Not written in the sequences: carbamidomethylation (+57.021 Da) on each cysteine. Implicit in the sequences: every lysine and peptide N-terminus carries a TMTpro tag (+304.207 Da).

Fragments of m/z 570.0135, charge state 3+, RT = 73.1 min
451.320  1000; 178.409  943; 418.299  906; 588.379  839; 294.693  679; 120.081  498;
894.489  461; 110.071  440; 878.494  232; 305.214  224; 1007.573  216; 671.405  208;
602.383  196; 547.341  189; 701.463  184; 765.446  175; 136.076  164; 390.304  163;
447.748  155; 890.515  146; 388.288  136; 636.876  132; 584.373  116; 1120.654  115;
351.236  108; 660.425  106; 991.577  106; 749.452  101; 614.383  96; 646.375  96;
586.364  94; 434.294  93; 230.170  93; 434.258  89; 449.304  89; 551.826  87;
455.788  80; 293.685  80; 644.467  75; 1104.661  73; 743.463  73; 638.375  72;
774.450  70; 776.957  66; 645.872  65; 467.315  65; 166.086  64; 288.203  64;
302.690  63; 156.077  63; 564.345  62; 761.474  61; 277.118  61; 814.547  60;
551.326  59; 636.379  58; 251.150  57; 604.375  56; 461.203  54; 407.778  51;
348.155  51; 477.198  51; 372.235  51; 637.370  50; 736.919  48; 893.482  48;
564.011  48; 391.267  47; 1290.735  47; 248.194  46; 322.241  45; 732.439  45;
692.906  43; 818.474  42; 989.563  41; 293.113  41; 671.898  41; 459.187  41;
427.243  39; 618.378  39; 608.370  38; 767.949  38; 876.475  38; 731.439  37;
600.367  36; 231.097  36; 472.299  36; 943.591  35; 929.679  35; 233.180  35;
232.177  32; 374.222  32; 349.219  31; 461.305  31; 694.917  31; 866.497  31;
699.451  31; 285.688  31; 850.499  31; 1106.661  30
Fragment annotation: y1 451.320 | y2 588.379 | y2²⁺ 294.693 | y3 701.463 | y3²⁺ 351.236 | y4 814.547 | y4²⁺ 407.778 | y5 943.591 | y5²⁺ 472.299 | y8 1290.735 | y8²⁺ 645.872 | b1 418.299 | b3 618.378 | b4 765.446 | b5 894.489 | b6 1007.573 | b7 1120.654 | y1-NH3 434.294 | b3-H2O 600.367 | b5-H2O 876.475 | b6-H2O 989.563 | a1 390.304 | a5 866.497 | parent-H2O³⁺ 564.011 | int(LH) 251.150 | int(FE) 277.118 | int(P[+15.9949]SF) 348.155 | int(P[+15.9949]SFE) 477.198 | H immonium 110.071 | F immonium 120.081 | tag ion 305.214 | parent-H2O³⁺ 13C 564.345 | y8²⁺ 13C 646.375
Candidate: LP[+15.9949]SFELLHK
Reliability: 0.55
Close rivals: none
Neutral mass: 1707.019 Da

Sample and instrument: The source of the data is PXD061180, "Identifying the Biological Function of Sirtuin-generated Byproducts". The sample was prepared from Homo sapiens. Experimental condition: strain: HCT116; material: cell lysate; extract: soluble fraction after 48-58 °C heat gradient; multiplexed treatments: water control, O-acetyl-ADP-ribose, ADP-ribose, nicotinamide, NAD, AMP (1 mM each). Digestion protease: trypsin. MS2 spectra: HCD, acquired on Orbitrap Fusion Lumos.